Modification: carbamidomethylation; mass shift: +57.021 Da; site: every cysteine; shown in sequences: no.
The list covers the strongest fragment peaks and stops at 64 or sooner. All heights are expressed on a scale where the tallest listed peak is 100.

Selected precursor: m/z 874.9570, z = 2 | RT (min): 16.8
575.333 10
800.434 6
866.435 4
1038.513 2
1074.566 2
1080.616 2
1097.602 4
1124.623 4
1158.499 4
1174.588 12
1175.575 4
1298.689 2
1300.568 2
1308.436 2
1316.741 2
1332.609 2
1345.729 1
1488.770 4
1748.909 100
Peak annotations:
b5: 575.333
b7: 800.434
prec-NH3++: 866.435
b10: 1124.623
y11: 1174.588
b14: 1488.770
prec: 1748.909
Call: FRGTIPQPNIGYGSNK
Posterior probability: 90%
Mods: none
Molecular formula: C78H121N23O23
Theoretical neutral mass: 1747.9006 Da
Error: -0.6 ppm
Share of listed intensity explained: 84%
Cleavages seen: 4 of 15
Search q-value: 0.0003
Order not shown by the fragments: F1-I5, P6-Q7, P8-I10, G11-S14, N15-K16

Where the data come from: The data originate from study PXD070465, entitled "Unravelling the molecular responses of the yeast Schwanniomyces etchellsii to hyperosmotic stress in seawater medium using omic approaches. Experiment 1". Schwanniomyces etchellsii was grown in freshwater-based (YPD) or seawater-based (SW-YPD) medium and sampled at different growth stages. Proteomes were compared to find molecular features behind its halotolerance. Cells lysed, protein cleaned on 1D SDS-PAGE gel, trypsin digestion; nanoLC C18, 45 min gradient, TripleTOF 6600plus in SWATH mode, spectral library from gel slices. Sample details: organism: Schwanniomyces etchellsii; strain: CECT 11406; material: yeast cells. Digestion was done with trypsin. Measured on TripleTOF 6600+.